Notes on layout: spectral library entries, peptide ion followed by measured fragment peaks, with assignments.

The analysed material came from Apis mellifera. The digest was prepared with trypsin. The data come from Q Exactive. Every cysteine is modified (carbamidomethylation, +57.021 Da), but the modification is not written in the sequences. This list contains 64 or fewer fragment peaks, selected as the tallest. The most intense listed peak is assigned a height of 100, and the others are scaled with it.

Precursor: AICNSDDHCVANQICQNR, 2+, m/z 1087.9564
110.072	3 [H immonium]
117.905	3
126.055	6
129.103	4
133.043	12 [C(cam) immonium]
138.055	23
157.134	4 [a2]
168.065	5
175.119	14 [y1]
185.129	4 [b2]
200.733	4
200.768	35
200.785	4
204.087	13
275.079	4 [internal CN]
317.163	4 [a3]
342.178	5
345.158	6 [b3]
417.223	5 [y3]
477.141	4 [internal CNSD]
533.290	5
577.251	34 [y4]
690.334	21 [y5]
818.389	9 [y6]
858.885	5
885.349	5 [a8]
913.341	17 [b8]
932.441	36 [y7]
986.445	5 [y8-NH3]
987.402	5 [y16-NH3^2+]
995.889	2 [y16^2+]
1003.470	69 [y8]
1045.374	6 [a9]
1069.578	7
1070.543	21
1073.372	18 [b9]
1079.442	24 [parent-NH3^2+]
1102.548	37 [y9]
1103.533	10
1172.444	7 [b10]
1243.483	7 [b11]
1262.561	58 [y10]
1263.546	14
1399.625	24 [y11]
1485.570	7 [b13]
1486.679	27
1716.701	6 [y14]
1830.721	6
1870.598	7
1990.771	15 [y16]
2174.901	100 [parent]
Confidence in the match: very strong, 99%

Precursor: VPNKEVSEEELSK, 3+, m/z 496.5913
129.102	75 [y1-H2O]
130.087	27 [y1-NH3]
147.113	40 [y1]
157.134	14
159.077	58
167.082	21
169.133	14 [a2]
173.128	19 [internal LS-CO]
175.119	8
184.109	18 [internal PN-CO]
195.077	7
197.128	11 [b2]
199.994	37
201.123	9 [internal LS]
209.092	12
212.103	31 [internal PN]
215.140	10
217.082	11 [internal SE]
226.118	18
230.113	23
234.145	60 [y2]
241.081	9 [internal EE-H2O]
243.144	12 [internal NK]
244.094	10
259.092	11 [internal EE]
261.156	73
278.153	13
323.171	13
340.196	17 [internal PNK]
346.124	9 [internal SEE]
347.229	29 [y3]
354.171	12
372.183	11
373.135	16
407.197	9
431.262	17
451.230	14
452.212	10
458.256	10 [y4-H2O]
469.242	37 [internal PNKE]
475.170	10 [internal SEEE]
476.273	23 [y4]
517.244	10
518.229	12
535.252	16
540.319	40
551.286	11 [b5-NH3]
568.311	24 [b5]
605.313	41 [y5]
646.316	6 [y11^2+]
650.281	57
655.337	9 [internal PNKEVS]
732.366	9
734.356	23 [y6]
763.364	35
821.389	100 [y7]
834.402	65
920.456	69 [y8]
1031.484	19 [y9-H2O]
1042.458	14
1049.499	75 [y9]
1177.596	28 [y10]
1229.610	23
1388.691	35 [y12]
Confidence in the match: very strong, 99%